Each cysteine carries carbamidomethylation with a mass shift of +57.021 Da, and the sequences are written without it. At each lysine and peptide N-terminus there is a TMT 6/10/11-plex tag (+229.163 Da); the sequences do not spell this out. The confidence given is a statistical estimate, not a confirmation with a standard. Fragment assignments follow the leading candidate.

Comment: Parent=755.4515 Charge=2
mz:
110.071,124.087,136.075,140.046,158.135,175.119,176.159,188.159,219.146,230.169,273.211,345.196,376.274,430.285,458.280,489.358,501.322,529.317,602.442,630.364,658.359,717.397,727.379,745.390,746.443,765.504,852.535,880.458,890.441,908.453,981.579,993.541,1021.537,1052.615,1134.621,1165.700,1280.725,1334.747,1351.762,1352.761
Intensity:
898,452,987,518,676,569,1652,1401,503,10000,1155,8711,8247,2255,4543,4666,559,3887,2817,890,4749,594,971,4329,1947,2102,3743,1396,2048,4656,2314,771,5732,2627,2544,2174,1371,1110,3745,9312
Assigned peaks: 376.274 [y1 +K]; 489.358 [y2 +L]; 602.442 [y3 +L]; 765.504 [y4 +Y]; 852.535 [y5 +S]; 981.579 [y6 +E]; 1052.615 [y7 +A]; 1165.700 [y8 +L]; 345.196 [b1 +D]; 458.280 [b2 +L]; 529.317 [b3 +A]; 658.359 [b4 +E]; 745.390 [b5 +S]; 908.453 [b6 +Y]; 1021.537 [b7 +L]; 1134.621 [b8 +L]; 727.379 [b5-H2O]; 890.441 [b6-H2O]; 430.285 [a2]; 501.322 [a3]; 630.364 [a4]; 717.397 [a5]; 880.458 [a6]; 993.541 [a7]; 746.443 [parent-H2O++]; 136.075 [imm(Y)]; 230.169 [cleaved tag]
Suggested sequence: DLAESYLLK
ID confidence: 99%
Chemical formula: C64[13C]8H118N12[15N]2O20; Theoretical neutral mass: 1508.8856 Da; Mass error: +1.9 ppm; Intensity explained: 79%; Species: Nematostella vectensis; Order taken from the database: none

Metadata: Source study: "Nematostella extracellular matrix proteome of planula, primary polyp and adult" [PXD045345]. The sample material stems from Nematostella vectensis. Sample details: material: decellularized mesoglea (extracellular matrix). Enzyme: trypsin. Instrument for these spectra: Q Exactive.